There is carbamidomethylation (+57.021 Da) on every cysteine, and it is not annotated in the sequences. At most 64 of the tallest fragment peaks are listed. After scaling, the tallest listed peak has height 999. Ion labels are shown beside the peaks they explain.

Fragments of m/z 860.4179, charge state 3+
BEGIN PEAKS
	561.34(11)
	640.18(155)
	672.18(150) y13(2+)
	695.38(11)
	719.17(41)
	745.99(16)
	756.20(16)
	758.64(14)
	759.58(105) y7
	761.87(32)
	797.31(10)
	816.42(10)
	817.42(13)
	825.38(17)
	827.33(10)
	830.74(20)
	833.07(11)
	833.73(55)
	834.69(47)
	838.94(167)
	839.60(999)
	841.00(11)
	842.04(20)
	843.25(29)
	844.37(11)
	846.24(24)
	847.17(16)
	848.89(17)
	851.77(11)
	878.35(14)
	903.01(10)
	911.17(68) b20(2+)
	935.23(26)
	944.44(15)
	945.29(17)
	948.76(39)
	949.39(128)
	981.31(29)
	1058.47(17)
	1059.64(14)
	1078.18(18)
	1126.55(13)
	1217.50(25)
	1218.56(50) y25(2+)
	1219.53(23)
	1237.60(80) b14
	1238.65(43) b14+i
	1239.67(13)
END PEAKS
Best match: GSTGPAGIRGPNGDAGRP(ox)GEP(ox)GLM(ox)GPR
ID confidence: very low
Close rivals: GSTGPAGIRGPNGDAGRP(ox)GEP(ox)GLMGP(ox)R (very low)
Measured neutral mass: 2578.232 Da

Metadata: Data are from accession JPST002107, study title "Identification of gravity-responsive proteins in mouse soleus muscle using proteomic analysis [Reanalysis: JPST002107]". The specimen is from Mus musculus. Experimental condition: strain: C57BL/6J; material: soleus muscle; treatment: hypergravity. The protein sample was treated with trypsin for digestion. Tandem mass spectra were obtained on LTQ Orbitrap Elite. Fragment tolerance: 0.5 m/z.